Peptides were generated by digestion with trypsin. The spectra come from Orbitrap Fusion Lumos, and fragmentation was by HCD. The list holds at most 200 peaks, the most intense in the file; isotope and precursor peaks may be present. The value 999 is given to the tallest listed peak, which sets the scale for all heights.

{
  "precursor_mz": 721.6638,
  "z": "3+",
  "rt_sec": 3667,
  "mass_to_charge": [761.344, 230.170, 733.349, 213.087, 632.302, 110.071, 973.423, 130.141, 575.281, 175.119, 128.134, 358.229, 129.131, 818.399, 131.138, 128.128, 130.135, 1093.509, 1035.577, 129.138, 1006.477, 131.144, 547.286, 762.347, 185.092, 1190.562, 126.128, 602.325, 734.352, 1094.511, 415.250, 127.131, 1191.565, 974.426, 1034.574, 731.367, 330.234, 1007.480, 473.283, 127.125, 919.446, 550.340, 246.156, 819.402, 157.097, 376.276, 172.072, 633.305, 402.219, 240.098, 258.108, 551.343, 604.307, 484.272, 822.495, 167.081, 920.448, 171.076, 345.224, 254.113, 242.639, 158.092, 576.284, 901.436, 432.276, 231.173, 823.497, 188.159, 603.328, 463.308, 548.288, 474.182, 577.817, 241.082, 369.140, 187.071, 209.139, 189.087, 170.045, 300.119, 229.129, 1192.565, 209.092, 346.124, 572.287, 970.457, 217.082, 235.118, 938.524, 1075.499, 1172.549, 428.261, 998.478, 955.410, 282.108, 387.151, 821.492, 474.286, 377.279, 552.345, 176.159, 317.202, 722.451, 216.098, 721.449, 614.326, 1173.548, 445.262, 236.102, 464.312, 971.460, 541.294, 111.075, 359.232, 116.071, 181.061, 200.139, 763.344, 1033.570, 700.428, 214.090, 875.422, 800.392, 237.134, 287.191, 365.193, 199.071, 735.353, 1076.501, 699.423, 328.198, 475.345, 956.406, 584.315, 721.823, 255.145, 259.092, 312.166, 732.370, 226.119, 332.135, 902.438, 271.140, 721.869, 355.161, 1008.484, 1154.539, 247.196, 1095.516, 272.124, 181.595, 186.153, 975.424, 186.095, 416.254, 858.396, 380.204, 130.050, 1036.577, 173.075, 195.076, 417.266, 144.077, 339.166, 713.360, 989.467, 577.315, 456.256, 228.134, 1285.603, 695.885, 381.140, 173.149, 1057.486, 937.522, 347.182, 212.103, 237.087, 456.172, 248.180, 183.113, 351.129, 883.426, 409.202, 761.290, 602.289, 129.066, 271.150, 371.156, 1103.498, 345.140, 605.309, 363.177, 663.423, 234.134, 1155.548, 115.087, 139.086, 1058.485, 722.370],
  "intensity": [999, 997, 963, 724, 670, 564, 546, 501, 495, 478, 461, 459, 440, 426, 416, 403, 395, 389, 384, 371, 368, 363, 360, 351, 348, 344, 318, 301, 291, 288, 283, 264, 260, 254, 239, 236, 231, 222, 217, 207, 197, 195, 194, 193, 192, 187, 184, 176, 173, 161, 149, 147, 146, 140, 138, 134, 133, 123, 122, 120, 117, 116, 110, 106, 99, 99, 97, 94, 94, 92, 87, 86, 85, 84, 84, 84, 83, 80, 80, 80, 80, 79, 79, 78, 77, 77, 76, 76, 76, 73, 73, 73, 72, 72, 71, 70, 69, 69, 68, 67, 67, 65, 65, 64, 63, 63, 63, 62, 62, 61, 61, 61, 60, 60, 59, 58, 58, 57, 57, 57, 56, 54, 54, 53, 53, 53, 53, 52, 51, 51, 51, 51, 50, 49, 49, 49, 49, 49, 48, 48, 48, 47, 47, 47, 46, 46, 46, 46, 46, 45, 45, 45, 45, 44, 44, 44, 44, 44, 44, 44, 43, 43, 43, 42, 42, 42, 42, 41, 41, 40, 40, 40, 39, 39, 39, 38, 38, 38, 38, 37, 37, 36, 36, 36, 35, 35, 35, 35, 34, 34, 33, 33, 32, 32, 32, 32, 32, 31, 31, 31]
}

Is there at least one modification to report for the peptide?
Yes. Present: a TMT 6/10/11-plex tag on the N-terminus and carbamidomethylation on C3.

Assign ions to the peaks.
175.12	y1 +R
246.16	y2 +A
345.22	y3 +V
473.28	y4 +Q
602.33	y5 +E
731.37	y6 +E
818.40	y7 +S
919.45	y8 +T
1006.48	y9 +S
1093.51	y10 +S
1190.56	y11 +P
358.23	b1 +[+229.1629]-Q
415.25	b2 +G
575.28	b3 +C[+57.0215]
632.30	b4 +G
761.34	b5 +E
858.40	b6 +P
973.42	b7 +D
158.09	y1-NH3
229.13	y2-NH3
328.20	y3-NH3
456.26	y4-NH3
584.32	y5-H2O
713.36	y6-H2O
800.39	y7-H2O
901.44	y8-H2O
1075.50	y10-H2O
1172.55	y11-H2O
955.41	b7-H2O
330.23	a1
547.29	a3
604.31	a4
733.35	a5
157.10	PS-CO internal
167.08	PS-H2O internal
171.08	ST-H2O internal
185.09	PS internal
187.07	GE internal
189.09	ST internal
199.07	SE-H2O internal
200.14	QV-CO internal
213.09	PD internal
217.08	SE internal
228.13	QV internal
240.10	EQ-H2O internal
241.08	EE-H2O internal
254.11	PSS-H2O internal
258.11	EQ internal
259.09	EE internal
272.12	PSS internal
282.11	DPS-H2O internal
300.12	DPS internal
346.12	SEE internal
369.14	EEQ-H2O internal
387.15	EEQ internal
474.18	SEEQ internal
230.17	intact tag
126.13	reporter ion
127.13	reporter ion
127.13	reporter ion
128.13	reporter ion
128.13	reporter ion
129.13	reporter ion
129.14	reporter ion
130.14	reporter ion
130.14	reporter ion
131.14	reporter ion
131.14	reporter ion
186.10	PS internal isotope
214.09	PD internal isotope
231.17	intact tag isotope
359.23	b1 isotope
416.25	b2 isotope
474.29	y4 isotope
548.29	a3 isotope
576.28	b3 isotope
603.33	y5 isotope
605.31	a4 isotope
633.31	b4 isotope
732.37	y6 isotope
734.35	a5 isotope
735.35	a5 2nd isotope
762.35	b5 isotope
763.34	b5 2nd isotope
819.40	y7 isotope
902.44	y8-H2O isotope
920.45	y8 isotope
956.41	b7-H2O isotope
974.43	b7 isotope
975.42	b7 2nd isotope
1007.48	y9 isotope
1008.48	y9 2nd isotope
1076.50	y10-H2O isotope
1094.51	y10 isotope
1095.52	y10 2nd isotope
1173.55	y11-H2O isotope
1191.57	y11 isotope
1192.57	y11 2nd isotope

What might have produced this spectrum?
#1 [+229.1629]-QGC[+57.0215]GEPDPSSTSEEQVAR: 99%

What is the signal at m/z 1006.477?
The identity of the m/z 1006.477 peak is y9: the last 9 residues (STSEEQVAR), charge 1+.

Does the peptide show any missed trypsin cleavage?
No, none.

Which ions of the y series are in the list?
y1, y2, y3, y4, y5, y6, y7, y8, y9, y10 and y11.

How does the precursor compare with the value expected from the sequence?
The error is -2.5 ppm relative to the theoretical m/z of 721.6656.